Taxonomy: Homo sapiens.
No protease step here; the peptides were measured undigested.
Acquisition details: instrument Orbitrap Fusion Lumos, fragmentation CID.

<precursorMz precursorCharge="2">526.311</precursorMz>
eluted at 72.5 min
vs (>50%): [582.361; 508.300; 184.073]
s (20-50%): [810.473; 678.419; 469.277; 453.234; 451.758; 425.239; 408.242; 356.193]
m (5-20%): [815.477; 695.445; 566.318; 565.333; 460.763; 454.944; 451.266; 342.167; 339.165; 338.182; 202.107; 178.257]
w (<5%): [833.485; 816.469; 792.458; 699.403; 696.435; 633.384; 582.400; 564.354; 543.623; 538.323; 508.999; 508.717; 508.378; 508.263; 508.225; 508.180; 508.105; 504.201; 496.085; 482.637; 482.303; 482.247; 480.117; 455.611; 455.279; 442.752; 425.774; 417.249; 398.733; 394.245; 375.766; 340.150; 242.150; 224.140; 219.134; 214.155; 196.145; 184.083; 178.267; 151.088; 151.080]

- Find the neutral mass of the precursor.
  1050.607 Da, i.e. (m/z − 1.00728) × 2.

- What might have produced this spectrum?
  QLDIIIHSL (very strong, 99%)

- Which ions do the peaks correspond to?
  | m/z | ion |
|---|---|
| 582.361 | y5 |
| 469.277 | y4 |
| 453.234 | b4-NH3 |
| 451.758 | b8-H2O(2+) |
| 678.419 | b6-H2O |
| 408.242 | b7-H2O(2+) |
| 810.473 | y7 |
| 356.193 | y3 |
| 566.318 | b5-NH3 |
| 565.333 | b5-H2O |
| 338.182 | y3-H2O |
| 451.266 | y4-H2O |
| 695.445 | y6 |
| 460.763 | b8(2+) |
| 339.165 | b3-H2O |
| 815.477 | b7-H2O |
| 224.140 | b2-H2O |
| 564.354 | y5-H2O |
| 219.134 | y2 |
| 696.435 | b6 |
| 242.150 | b2 |
| 816.469 | b7-NH3 |
| 340.150 | b3-NH3 |
| 833.485 | b7 |
| 792.458 | y7-H2O |
| 214.155 | a2 |
| 417.249 | b7(2+) |

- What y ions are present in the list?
  y2, y3, y4, y5, y6 and y7.

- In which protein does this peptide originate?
  X-ray repair cross-complementing protein 5 (XRCC5, P13010), residues 146 to 154.

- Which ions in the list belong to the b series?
  b2, b6, b7 and b8.

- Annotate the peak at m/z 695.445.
  Assignment for m/z 695.445: y6, i.e. the last 6 residues (IIIHSL), charge 1+.